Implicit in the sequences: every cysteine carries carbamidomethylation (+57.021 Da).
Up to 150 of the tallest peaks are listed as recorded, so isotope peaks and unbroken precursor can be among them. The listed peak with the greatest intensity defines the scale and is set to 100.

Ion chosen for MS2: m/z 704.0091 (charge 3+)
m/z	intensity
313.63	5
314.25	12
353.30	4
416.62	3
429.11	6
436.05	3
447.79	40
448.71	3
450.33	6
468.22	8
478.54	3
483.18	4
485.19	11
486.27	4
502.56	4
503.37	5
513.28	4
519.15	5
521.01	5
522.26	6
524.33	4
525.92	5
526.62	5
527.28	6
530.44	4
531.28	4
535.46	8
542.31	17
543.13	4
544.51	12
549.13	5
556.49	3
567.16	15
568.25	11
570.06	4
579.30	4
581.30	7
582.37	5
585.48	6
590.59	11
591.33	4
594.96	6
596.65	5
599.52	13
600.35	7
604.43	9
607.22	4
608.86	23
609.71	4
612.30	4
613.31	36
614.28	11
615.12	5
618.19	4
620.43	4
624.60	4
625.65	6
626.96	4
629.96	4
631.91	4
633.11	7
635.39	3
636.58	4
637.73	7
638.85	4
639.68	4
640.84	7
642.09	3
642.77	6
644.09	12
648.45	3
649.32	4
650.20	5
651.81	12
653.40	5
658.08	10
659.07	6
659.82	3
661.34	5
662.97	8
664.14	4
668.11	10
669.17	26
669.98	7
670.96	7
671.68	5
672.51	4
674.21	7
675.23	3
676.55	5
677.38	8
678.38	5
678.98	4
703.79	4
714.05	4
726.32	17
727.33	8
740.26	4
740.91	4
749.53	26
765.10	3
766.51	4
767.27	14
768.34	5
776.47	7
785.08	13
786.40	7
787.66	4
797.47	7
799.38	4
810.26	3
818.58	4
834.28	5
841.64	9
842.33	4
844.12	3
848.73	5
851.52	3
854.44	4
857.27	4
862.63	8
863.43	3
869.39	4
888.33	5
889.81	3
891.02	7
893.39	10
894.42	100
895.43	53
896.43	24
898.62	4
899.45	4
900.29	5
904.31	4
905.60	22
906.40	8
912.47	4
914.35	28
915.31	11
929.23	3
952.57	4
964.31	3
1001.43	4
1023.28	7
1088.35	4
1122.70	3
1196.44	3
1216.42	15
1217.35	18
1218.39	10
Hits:
#1 K[+8.0142]TDDVEAM[+15.9949]SSQPALALDER[+10.0083], 0.99
PTMs: a heavy SILAC label on K1, oxidation on M8 and a heavy SILAC label on R19
Elemental formula: C73[13C]12H142N18[15N]6O35S
Mass error: +1.9 ppm
Explained intensity: 40%
Cleavages seen: 13 of 18
Protein match: Microtubule-associated protein 1B (MAP1B, P46821)
Position in protein: 1477-1495
Order not shown by the fragments: K1-D4, E6-A7, E18-R19
Identified fragments:
m/z 314.25: y2
m/z 429.11: y3
m/z 447.79: y8++
m/z 468.22: b4
m/z 542.31: y4
m/z 543.13: y4 M+1
m/z 567.16: b5
m/z 608.86: b11++
m/z 613.31: y5
m/z 614.28: y5 M+1
m/z 726.32: y6
m/z 727.33: y6 M+1
m/z 749.53: b14++
m/z 767.27: b7
m/z 768.34: b7 M+1
m/z 785.08: b15++
m/z 797.47: y7
m/z 841.64: b16++
m/z 894.42: y8
m/z 895.43: y8 M+1
m/z 914.35: b8
m/z 915.31: b8 M+1
m/z 1001.43: b9
m/z 1088.35: b10
m/z 1216.42: b11

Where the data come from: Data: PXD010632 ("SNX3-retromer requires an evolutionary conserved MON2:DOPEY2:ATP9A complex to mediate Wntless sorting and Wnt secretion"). This sample is of Homo sapiens origin. Recorded for this sample: strain: RPE-1; material: cell lysate; extract: GFP nanotrap immunoprecipitation; silac channels: GFP (light), GFP-SNX3 (medium), GFP-SNX12 (heavy). The proteins were cleaved with trypsin. Acquisition details: instrument LTQ Orbitrap Velos, fragmentation CID. MS2 resolution: low (0.5 m/z tolerance).